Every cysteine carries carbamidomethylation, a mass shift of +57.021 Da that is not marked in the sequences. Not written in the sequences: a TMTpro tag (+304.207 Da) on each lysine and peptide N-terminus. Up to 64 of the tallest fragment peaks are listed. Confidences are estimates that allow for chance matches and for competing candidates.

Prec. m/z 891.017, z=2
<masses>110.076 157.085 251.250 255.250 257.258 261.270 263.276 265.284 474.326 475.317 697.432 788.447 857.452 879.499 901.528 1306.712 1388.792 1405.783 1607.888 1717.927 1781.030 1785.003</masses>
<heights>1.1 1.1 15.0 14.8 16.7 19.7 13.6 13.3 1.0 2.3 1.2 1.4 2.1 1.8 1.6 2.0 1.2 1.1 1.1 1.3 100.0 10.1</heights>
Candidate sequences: {"AVPSELPSASSK": "90%"}
Matched intensity: 49%; Cleavages seen: 4 of 11; Protein match: Transcription initiation factor IIE subunit beta (Gtf2e2, G3H610)
Peaks accounted for: b_2+ 475.317; b_5+ 788.447; b_6+ 901.528; y_10+ 1306.712; y_11+ 1405.783; prec+ 1781.030

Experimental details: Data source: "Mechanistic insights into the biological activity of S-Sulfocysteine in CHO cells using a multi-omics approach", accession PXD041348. Species: Cricetulus griseus. The sample: run type: fraction series; strain: CHO-K1 GS; material: cells; extract: tryptic peptides, high pH reversed-phase fraction; fraction: fraction 3. Digested with trypsin. These spectra were measured on timsTOF Pro.